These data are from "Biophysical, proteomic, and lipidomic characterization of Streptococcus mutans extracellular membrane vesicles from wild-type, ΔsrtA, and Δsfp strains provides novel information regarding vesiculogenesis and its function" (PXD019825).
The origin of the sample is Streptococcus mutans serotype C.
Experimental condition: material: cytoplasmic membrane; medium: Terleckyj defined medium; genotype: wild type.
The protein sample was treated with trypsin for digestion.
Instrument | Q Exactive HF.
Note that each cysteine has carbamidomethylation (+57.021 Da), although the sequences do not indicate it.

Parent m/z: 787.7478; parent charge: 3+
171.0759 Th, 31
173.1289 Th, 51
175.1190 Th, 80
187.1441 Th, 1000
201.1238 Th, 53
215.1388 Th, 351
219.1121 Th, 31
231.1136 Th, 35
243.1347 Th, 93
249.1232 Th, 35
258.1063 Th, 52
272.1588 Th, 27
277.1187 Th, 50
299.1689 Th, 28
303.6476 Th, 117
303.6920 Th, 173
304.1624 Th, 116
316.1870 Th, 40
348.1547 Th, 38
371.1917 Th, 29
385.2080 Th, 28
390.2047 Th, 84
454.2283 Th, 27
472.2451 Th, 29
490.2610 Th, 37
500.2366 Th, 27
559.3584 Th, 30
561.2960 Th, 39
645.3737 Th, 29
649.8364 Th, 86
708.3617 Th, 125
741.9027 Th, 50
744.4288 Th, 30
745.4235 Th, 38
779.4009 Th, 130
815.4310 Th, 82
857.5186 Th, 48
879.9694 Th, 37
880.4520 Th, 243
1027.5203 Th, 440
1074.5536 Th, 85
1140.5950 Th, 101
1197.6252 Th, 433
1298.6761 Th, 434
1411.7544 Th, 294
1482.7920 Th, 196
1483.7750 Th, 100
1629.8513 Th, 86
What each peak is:
175.1190  y1 +R
304.1624  y2 +E
561.2960  y4 +KE
708.3617  y5 +F
779.4009  y6 +A
390.2047  y6^2
880.4520  y7 +T
1027.5203  y8 +F
1140.5950  y9 +I
1197.6252  y10 +G
1298.6761  y11 +T
649.8364  y11^2
1411.7544  y12 +L
1482.7920  y13 +A
741.9027  y13^2
1629.8513  y14 +F
815.4310  y14^2
879.9694  y15^2 +E
215.1388  b2 +TL
316.1870  b3 +T
385.2080  b4-H2O
472.2451  b5-H2O
187.1441  a2
173.1289  internal SL-CO
201.1238  internal SL
219.1121  internal FA
231.1136  internal FT-H2O
243.1347  internal LE
249.1232  internal FT
272.1588  internal LTG
277.1187  internal EF
348.1547  internal EFA
Suggested sequence: TLTSSLEFALTGIFTAFKEER 99%
Molecular formula: C108H169N25O34 | Error: -2.0 ppm | Backbone bonds with an ion: 16 of 20 | Organism: Streptococcus mutans